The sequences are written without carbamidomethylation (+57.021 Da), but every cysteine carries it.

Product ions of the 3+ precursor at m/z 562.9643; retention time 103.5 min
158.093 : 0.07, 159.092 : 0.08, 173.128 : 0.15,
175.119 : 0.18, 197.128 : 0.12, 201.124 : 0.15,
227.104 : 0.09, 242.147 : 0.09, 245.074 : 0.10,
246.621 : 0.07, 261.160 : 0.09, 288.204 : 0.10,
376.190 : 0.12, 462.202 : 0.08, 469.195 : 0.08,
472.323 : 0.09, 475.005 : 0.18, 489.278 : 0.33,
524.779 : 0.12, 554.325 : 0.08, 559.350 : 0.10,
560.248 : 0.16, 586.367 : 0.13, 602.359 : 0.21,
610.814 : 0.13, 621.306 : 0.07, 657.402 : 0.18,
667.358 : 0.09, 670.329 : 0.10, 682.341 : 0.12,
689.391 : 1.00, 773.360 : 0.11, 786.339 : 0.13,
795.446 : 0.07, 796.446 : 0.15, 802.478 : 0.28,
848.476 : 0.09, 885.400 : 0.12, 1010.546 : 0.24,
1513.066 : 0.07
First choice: NTLCAPEVISLINSR - 0.99
PTMs: only the fixed ones
Mass error: -3.5 ppm
Intensity explained: 51%
Cleavages seen: 8 of 14
Precursor neutral mass: 1685.871 Da
Peak annotations:
158.093 : 0.07 [y1-NH3], 159.092 : 0.08 [?], 173.128 : 0.15 [int(IS-CO)],
175.119 : 0.18 [y1], 197.128 : 0.12 [?], 201.124 : 0.15 [int(IS)],
227.104 : 0.09 [int(PE)], 242.147 : 0.09 [?], 245.074 : 0.10 [?],
246.621 : 0.07 [?], 261.160 : 0.09 [?], 288.204 : 0.10 [?],
376.190 : 0.12 [y3], 462.202 : 0.08 [?], 469.195 : 0.08 [?],
472.323 : 0.09 [?], 475.005 : 0.18 [?], 489.278 : 0.33 [y4],
524.779 : 0.12 [?], 554.325 : 0.08 [?], 559.350 : 0.10 [?],
560.248 : 0.16 [b5], 586.367 : 0.13 [?], 602.359 : 0.21 [y5],
610.814 : 0.13 [?], 621.306 : 0.07 [?], 657.402 : 0.18 [?],
667.358 : 0.09 [?], 670.329 : 0.10 [?], 682.341 : 0.12 [?],
689.391 : 1.00 [y6], 773.360 : 0.11 [?], 786.339 : 0.13 [b7],
795.446 : 0.07 [?], 796.446 : 0.15 [?], 802.478 : 0.28 [y7],
848.476 : 0.09 [?], 885.400 : 0.12 [b8], 1010.546 : 0.24 [?],
1513.066 : 0.07 [?]

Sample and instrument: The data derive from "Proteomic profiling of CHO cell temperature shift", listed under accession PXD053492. Sample source (organism): Cricetulus griseus. The digest was prepared with trypsin. Which instrument and fragmentation? Orbitrap Eclipse and HCD.